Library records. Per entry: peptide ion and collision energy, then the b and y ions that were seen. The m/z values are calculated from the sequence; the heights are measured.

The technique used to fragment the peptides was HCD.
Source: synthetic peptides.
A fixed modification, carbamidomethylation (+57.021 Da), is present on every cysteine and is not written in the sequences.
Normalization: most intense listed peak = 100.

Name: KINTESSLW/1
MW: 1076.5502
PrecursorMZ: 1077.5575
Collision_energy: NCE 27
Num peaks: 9
318.181 3 y2
356.229 4 b3
457.277 6 b4
586.320 21 b5
673.352 17 b6
722.336 2 y6
760.384 32 b7
836.378 4 y7
873.468 100 b8

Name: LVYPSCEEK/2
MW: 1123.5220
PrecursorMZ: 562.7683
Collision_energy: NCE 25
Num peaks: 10
213.160 67 b2
276.155 2 y2
375.160 13 y6²⁺
376.223 15 b3
456.692 100 y7²⁺
565.229 1 y4
652.261 6 y5
749.313 89 y6
912.377 87 y7
1011.445 4 y8

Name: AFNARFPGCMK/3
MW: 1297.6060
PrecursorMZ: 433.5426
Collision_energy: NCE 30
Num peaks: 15
147.113 21 y1
219.113 10 b2
278.153 12 y2
296.633 3 y5²⁺
438.184 4 y3
448.217 4 y7²⁺
483.736 20 y8²⁺
495.205 7 y4
540.758 100 y9²⁺
560.294 4 b5
592.258 15 y5
614.292 37 y10²⁺
739.327 7 y6
895.428 1 y7
966.465 2 y8

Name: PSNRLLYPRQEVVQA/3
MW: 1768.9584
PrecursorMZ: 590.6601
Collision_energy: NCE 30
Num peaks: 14
218.114 12 y2
317.182 2 y3
341.206 2 b6²⁺
422.737 2 b7²⁺
549.314 1 b9²⁺
613.344 1 b10²⁺
677.865 56 b11²⁺
681.404 2 b6
727.399 88 b12²⁺
776.933 100 b13²⁺
793.444 1 y13²⁺
840.963 14 b14²⁺
844.468 2 b7
926.505 1 y8

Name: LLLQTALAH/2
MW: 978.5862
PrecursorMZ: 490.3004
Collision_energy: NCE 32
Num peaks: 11
156.077 79 y1
227.114 51 y2
227.175 100 b2
340.198 25 y3
340.259 6 b3
377.216 9 y7²⁺
411.235 24 y4
512.283 72 y5
640.341 43 y6
753.425 87 y7
866.509 12 y8

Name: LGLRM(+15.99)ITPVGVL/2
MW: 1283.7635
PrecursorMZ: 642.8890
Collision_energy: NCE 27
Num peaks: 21
132.102 10 y1
231.170 13 y2
284.197 6 b3
288.192 7 y3
401.236 12 b7²⁺
440.298 2 b4
449.763 13 b8²⁺
484.313 34 y5
499.297 17 b9²⁺
501.294 2 y9²⁺
527.807 100 b10²⁺
577.342 52 b11²⁺
585.361 5 y6
586.347 1 y11²⁺
587.333 2 b5
700.417 8 b6
801.465 47 b7
997.586 23 b9
1001.581 1 y9
1054.608 44 b10
1153.676 5 b11

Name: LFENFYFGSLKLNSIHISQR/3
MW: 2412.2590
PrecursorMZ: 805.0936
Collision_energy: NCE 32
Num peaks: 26
175.119 22 y1
261.160 69 b2
320.680 16 y5²⁺
377.222 2 y6²⁺
390.210 51 y3
503.294 27 y4
504.245 13 b4
598.349 16 y10²⁺
640.353 56 y5
651.314 11 b5
654.891 7 y11²⁺
698.407 13 y12²⁺
726.918 60 y13²⁺
753.437 7 y6
800.452 84 y14²⁺
814.377 7 b6
840.469 22 y7
881.984 100 y15²⁺
954.512 51 y8
955.518 64 y16²⁺
1012.539 53 y17²⁺
1067.596 47 y9
1077.061 67 y18²⁺
1150.595 20 y19²⁺
1195.691 16 y10
1452.828 7 y13

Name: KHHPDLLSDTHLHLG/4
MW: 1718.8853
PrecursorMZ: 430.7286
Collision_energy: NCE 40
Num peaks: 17
189.123 44 y2
266.161 37 b2
288.666 26 y5²⁺
308.154 16 b5²⁺
326.182 100 y3
339.190 16 y6²⁺
364.696 15 b6²⁺
403.220 54 b3
439.266 33 y4
440.220 14 y8²⁺
615.300 10 b5
641.320 13 b11²⁺
677.373 14 y6
728.384 12 b6
879.432 37 y8
992.516 14 y9
1144.575 8 b10

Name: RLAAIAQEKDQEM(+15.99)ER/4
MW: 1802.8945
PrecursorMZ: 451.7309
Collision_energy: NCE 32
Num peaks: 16
175.119 11 y1
304.162 5 y2
341.230 12 b3
412.267 100 b4
451.197 9 y3
476.214 7 y7²⁺
525.351 43 b5
540.735 7 y8²⁺
580.240 5 y4
596.388 8 b6
604.764 5 y9²⁺
640.283 20 y10²⁺
708.298 7 y5
823.325 11 y6
951.420 4 y7
1080.463 4 y8

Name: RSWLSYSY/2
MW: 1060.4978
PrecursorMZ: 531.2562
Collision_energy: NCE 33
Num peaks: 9
182.081 100 y1
244.140 3 b2
269.113 66 y2
430.220 9 b3
440.719 4 b7²⁺
543.304 27 b4
630.336 54 b5
793.399 64 b6
880.431 45 b7

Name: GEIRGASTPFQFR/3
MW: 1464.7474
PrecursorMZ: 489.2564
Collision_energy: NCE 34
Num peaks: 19
175.119 18 y1
187.071 9 b2
292.661 2 b6²⁺
299.161 1 y4²⁺
322.187 21 y2
347.687 92 y5²⁺
435.227 1 b9²⁺
450.246 65 y3
456.257 8 b4
477.246 5 y8²⁺
513.278 3 b5
583.807 2 y10²⁺
584.315 23 b6
597.314 88 y4
640.349 10 y11²⁺
671.347 22 b7
694.367 100 y5
772.395 24 b8
795.415 1 y6

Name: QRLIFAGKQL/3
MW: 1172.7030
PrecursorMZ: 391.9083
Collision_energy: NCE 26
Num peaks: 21
132.102 6 y1
199.629 5 b3²⁺
256.171 4 b4²⁺
258.661 5 y5²⁺
260.160 14 y2
285.167 12 b2
329.705 1 b5²⁺
332.195 7 y6²⁺
388.255 6 y3
398.251 55 b3
445.277 35 y4
457.782 1 b8²⁺
511.335 100 b4
516.314 47 y5
521.811 5 b9²⁺
523.329 2 y9²⁺
658.404 24 b5
663.382 17 y6
729.441 2 b6
786.462 3 b7
914.557 2 b8

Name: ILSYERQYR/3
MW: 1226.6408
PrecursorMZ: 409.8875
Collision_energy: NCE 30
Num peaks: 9
175.119 6 y1
227.175 4 b2
311.675 6 y4²⁺
338.182 2 y2
376.196 1 y5²⁺
457.728 4 y6²⁺
466.241 2 y3
501.244 100 y7²⁺
557.786 77 y8²⁺